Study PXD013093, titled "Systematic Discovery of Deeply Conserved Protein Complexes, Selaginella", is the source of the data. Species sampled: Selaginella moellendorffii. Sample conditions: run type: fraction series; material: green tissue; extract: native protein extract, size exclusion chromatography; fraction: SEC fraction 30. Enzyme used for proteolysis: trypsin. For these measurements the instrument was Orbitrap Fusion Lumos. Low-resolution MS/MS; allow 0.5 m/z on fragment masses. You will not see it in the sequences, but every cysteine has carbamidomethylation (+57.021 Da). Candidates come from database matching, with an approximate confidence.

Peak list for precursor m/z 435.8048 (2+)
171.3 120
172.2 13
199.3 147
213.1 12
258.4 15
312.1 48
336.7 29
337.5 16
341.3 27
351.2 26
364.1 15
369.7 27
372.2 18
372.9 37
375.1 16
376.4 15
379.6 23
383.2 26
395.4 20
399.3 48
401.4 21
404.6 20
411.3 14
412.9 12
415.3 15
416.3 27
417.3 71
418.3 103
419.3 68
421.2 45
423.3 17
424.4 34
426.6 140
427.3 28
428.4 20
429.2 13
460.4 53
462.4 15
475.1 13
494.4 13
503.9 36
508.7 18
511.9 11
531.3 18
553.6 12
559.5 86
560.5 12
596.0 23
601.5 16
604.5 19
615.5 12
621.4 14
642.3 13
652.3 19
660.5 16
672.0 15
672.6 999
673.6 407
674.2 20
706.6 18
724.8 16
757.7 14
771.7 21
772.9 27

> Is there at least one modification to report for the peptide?
None to report.

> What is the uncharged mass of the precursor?
(m/z − 1.00728) × 2 = 869.595 Da.

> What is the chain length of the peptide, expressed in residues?
Length: 8 residues.

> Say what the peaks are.
460.4	y4
559.5	y5
672.6	y6
771.7	y7
199.3	b2
171.3	a2
426.6	precursor-H2O 2+
560.5	y5 M+1
673.6	y6 M+1

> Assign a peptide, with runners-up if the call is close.
VVLVSLIK [0.99]

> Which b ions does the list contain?
b2.

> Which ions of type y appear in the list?
y4, y5, y6 and y7.

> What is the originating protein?
TauD/TfdA-like domain-containing protein (SELMODRAFT_117522, D8SIJ1), residues 289 to 296.

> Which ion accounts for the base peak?
Ion: y6. m/z: 672.6. Corresponds to the last 6 residues (LVSLIK), charge 1+.